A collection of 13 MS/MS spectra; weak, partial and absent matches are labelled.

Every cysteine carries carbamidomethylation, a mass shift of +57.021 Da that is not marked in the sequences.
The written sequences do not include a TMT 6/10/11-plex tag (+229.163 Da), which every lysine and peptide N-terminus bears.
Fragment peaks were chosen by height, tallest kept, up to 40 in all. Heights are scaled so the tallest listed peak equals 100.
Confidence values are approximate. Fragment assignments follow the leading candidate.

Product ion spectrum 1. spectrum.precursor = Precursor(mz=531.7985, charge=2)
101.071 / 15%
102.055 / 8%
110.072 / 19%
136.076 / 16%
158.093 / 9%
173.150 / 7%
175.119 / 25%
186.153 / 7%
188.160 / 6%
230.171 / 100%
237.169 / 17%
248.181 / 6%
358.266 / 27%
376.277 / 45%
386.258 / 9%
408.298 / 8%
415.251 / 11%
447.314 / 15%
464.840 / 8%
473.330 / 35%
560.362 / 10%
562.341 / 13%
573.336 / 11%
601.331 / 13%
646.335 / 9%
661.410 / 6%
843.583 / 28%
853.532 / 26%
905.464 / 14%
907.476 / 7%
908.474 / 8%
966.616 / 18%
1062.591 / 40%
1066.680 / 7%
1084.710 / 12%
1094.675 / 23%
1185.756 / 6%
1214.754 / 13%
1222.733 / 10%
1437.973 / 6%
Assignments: -
Peptide candidates: unassigned

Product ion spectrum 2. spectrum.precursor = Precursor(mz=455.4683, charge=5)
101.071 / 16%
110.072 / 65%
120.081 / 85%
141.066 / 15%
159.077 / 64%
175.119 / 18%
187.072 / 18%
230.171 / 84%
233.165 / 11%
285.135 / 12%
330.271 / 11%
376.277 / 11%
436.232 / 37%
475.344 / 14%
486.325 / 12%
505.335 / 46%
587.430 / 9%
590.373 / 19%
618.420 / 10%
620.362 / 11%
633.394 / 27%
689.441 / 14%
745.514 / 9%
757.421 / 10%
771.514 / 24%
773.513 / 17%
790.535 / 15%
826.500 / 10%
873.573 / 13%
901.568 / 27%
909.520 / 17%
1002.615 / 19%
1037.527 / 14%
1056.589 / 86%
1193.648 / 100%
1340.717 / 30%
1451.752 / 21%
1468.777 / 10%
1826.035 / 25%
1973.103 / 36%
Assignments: -
Peptide candidates: unassigned

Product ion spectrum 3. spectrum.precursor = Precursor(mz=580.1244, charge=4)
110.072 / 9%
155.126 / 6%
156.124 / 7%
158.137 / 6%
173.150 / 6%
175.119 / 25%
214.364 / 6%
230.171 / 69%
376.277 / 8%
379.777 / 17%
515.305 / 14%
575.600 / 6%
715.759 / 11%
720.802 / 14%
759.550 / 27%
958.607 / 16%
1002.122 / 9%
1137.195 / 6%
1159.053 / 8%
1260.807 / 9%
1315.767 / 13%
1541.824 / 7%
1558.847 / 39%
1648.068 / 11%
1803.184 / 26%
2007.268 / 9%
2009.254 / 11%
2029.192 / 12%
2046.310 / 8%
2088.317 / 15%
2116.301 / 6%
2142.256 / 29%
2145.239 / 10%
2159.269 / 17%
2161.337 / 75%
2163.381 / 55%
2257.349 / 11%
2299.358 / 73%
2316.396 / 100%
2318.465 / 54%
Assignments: -
Peptide candidates: no peptide assigned

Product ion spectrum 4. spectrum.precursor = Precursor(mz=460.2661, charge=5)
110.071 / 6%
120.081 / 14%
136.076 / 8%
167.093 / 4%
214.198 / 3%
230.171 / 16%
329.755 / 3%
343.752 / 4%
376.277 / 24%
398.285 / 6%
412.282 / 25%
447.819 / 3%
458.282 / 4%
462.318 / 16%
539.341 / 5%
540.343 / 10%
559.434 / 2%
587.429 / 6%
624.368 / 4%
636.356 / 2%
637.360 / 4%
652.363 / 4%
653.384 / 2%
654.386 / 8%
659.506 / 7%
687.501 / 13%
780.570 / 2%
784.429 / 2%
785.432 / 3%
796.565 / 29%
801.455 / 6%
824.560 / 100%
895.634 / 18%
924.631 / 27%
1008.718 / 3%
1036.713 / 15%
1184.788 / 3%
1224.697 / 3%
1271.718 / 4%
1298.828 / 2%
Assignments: -
Peptide candidates: no confident match

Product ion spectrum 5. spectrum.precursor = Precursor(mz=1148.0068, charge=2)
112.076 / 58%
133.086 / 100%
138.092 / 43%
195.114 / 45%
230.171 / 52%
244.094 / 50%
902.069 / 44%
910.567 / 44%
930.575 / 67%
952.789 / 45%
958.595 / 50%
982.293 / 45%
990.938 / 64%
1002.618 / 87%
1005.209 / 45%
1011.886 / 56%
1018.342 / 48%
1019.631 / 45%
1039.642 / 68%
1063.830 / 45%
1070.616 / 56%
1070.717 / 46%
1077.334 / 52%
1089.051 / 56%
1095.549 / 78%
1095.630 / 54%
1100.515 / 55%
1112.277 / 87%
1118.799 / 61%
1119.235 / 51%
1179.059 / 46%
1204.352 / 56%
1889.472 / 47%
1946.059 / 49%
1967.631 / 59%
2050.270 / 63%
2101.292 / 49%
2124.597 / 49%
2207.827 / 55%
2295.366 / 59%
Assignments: -
Peptide candidates: not identified

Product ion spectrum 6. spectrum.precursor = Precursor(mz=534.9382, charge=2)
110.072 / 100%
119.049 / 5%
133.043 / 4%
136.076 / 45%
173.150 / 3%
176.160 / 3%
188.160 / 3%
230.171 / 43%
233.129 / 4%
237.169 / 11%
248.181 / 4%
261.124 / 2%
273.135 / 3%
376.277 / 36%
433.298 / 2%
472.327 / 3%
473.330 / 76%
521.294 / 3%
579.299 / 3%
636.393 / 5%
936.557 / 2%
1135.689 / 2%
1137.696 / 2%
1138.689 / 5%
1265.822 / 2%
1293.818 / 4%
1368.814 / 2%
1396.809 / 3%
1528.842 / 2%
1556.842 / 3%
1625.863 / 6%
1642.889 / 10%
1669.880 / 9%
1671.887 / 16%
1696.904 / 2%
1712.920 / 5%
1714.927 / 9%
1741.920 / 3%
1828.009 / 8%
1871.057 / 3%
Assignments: -
Peptide candidates: no peptide assigned

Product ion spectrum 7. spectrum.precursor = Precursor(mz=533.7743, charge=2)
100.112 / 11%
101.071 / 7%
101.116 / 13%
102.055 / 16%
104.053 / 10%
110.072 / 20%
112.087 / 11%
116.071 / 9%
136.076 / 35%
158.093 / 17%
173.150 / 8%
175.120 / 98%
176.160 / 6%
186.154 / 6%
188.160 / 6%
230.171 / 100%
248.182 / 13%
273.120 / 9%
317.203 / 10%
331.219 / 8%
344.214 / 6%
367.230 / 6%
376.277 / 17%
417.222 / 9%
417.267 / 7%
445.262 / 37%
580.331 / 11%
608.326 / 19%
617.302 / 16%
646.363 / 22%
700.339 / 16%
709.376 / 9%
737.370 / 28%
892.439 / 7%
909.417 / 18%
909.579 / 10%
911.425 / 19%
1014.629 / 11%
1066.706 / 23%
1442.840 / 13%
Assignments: y1 at 175.120 | b1 at 331.219 | b4 at 646.363 | b6 at 892.439 | y1-NH3 at 158.093 | y2-NH3 at 273.120 | immonium M at 104.053 | immonium R-NH3 at 112.087 | cleaved tag at 230.171
Peptide candidates:
1. TSDLMDR - possible

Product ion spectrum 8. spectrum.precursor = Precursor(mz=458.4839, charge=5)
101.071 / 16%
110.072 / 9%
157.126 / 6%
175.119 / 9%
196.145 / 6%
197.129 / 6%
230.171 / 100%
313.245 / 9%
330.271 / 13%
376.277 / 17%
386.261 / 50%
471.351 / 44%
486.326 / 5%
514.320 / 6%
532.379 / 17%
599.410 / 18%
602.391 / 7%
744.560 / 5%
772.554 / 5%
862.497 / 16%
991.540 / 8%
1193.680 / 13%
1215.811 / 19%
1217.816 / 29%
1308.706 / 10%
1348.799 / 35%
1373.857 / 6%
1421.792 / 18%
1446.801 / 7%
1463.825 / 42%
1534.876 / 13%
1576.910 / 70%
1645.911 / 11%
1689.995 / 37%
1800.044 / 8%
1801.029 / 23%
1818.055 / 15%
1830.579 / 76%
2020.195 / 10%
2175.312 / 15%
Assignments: -
Peptide candidates: no confident match

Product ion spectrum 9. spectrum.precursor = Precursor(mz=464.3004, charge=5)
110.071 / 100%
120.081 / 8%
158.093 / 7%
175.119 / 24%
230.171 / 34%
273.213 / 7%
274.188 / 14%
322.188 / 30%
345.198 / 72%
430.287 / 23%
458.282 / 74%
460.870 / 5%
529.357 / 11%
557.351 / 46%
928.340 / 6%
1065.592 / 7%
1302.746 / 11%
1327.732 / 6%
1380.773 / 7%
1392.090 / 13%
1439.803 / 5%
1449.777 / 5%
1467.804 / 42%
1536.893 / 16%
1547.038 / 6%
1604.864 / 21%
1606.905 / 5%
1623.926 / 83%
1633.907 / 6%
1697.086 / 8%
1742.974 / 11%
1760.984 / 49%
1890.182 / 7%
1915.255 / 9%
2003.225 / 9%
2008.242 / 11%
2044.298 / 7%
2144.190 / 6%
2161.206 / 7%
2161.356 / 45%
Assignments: -
Peptide candidates: not identified

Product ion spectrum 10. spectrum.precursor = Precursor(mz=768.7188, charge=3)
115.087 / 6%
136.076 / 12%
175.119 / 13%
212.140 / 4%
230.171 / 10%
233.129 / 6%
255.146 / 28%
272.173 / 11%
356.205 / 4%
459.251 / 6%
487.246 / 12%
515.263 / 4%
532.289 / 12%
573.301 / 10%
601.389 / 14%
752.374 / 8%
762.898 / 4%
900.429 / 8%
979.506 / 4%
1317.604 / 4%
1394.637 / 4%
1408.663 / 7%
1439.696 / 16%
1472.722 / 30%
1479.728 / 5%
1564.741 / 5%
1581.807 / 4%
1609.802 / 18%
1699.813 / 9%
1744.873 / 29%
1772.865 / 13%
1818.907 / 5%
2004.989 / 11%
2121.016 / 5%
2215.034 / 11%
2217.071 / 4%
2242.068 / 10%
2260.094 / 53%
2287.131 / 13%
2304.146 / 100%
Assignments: -
Peptide candidates: no confident match

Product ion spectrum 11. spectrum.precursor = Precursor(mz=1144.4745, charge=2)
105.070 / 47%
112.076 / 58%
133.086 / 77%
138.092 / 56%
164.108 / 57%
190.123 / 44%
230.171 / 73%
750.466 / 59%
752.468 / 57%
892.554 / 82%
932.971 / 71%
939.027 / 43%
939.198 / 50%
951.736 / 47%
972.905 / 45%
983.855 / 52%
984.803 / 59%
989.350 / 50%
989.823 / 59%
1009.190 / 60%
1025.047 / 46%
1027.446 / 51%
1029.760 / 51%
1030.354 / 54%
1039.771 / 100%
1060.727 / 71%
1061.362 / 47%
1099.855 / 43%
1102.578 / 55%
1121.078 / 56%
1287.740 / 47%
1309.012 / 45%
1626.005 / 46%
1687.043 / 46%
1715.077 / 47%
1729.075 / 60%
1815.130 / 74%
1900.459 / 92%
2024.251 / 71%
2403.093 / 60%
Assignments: -
Peptide candidates: unidentified

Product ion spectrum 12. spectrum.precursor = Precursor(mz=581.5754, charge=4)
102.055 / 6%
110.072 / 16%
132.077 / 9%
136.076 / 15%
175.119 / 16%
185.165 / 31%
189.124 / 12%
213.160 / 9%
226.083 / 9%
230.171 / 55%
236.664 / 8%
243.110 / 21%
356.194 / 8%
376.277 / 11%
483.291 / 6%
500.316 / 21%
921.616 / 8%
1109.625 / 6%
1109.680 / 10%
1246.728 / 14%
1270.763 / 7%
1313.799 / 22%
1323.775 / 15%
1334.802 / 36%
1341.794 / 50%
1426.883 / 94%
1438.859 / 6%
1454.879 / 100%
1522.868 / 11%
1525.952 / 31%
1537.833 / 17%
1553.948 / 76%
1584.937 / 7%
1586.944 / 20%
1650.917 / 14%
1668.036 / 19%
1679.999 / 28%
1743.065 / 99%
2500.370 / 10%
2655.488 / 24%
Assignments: -
Peptide candidates: unidentified

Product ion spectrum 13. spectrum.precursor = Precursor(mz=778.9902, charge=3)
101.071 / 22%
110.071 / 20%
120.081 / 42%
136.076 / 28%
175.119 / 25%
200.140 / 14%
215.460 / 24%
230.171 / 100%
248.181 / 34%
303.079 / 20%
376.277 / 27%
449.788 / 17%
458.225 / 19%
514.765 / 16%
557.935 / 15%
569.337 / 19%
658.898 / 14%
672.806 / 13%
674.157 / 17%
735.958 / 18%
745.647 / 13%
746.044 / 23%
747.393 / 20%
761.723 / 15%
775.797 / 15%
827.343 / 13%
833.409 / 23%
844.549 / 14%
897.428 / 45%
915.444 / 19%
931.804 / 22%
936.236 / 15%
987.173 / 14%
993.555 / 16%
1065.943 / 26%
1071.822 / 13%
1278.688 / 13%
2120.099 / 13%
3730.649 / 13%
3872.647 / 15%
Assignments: -
Peptide candidates: unassigned

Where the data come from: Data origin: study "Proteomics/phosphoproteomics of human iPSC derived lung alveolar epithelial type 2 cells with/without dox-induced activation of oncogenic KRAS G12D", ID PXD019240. Source organism: Homo sapiens. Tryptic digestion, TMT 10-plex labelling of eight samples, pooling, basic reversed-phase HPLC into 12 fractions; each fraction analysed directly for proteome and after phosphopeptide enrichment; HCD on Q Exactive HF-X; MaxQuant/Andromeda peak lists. The enzyme used for digestion was trypsin. The instrument in this experiment was Q Exactive HF-X. Note that fragments of known charge are reported as if singly charged.